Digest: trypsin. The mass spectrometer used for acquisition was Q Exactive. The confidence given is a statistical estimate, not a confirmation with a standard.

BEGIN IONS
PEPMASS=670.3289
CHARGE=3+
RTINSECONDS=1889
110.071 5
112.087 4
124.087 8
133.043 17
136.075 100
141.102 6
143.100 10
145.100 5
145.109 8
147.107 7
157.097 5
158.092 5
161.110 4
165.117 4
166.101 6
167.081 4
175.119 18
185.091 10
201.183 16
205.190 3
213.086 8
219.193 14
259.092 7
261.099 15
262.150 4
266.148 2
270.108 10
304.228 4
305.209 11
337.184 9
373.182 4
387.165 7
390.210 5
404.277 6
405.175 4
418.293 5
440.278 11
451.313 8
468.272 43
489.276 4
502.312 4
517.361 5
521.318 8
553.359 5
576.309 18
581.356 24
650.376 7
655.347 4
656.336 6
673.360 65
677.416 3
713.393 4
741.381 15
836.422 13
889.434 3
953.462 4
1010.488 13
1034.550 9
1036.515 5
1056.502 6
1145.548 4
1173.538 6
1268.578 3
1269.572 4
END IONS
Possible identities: {"[+304.2054]-YIC[+57.0215]PDGYYPSVQSR": 0.99}
Modifications: an iTRAQ 8-plex tag on the N-terminus and carbamidomethylation on C3; Formula: C83[13C]7H133N22[15N]O27S; Calculated mass: 2007.9667 Da; Precursor mass error: -0.9 ppm; Backbone bonds with an ion: 12 of 13; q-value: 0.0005; Measured neutral mass: 2007.965 Da; Residues the ladder does not order: P4-D5
Fragment annotation:
- 175.119: y1
- 262.150: y2
- 390.210: y3
- 489.276: y4
- 576.309: y5
- 673.360: y6
- 337.184: y6(2+)
- 836.422: y7
- 1056.502: y9
- 1268.578: y11
- 468.272: b1
- 581.356: b2
- 741.381: b3
- 953.462: b5
- 1010.488: b6
- 1173.538: b7
- 158.092: y1-NH3
- 373.182: y3-NH3
- 655.347: y6-H2O
- 656.336: y6-NH3
- 440.278: a1
- 553.359: a2
- 713.393: a3
- 1145.548: a7
- 157.097: PS-CO internal
- 167.081: PS-H2O internal
- 185.091: PS internal
- 213.086: PD internal
- 270.108: PDG internal
- 112.087: immonium R-NH3
- 133.043: immonium C(cam)
- 136.075: immonium Y
- 305.209: cleaved tag
- 1269.572: y11 M+1